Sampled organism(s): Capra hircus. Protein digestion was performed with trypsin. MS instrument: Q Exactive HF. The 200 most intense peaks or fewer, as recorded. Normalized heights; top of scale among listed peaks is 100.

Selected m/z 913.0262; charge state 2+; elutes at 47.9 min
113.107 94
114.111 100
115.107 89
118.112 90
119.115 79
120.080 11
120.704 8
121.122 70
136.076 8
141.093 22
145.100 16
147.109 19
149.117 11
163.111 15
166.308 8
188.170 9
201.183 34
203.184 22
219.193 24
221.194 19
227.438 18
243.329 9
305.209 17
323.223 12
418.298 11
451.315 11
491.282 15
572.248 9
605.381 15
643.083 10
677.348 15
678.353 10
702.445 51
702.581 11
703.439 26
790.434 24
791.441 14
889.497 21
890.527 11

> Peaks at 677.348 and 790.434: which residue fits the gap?
The step is 113.086; leucine or isoleucine (L/I) has residue mass 113.084 and matches it.

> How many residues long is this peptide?
The peptide is 11 residues long.

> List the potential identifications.
(+304.21)-WEGLVYAPPGK(+304.21) (secure, 99%)

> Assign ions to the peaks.
114.111: reporter, 113.107: reporter, 118.112: reporter, 115.107: reporter, 119.115: reporter, 121.122: reporter, 702.445: y_4, 790.434: b_4, 889.497: b_5, 305.209: whole tag, 491.282: b_1, 677.348: b_3, 605.381: y_3, 791.441: b_4 13C, 451.315: y_1, 678.353: b_3 13C, 136.076: imm. Y

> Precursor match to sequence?
Taking 913.0270 as the calculated m/z, the error equals -0.9 ppm.

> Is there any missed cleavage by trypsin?
It has none.

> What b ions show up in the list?
b1, b3, b4 and b5.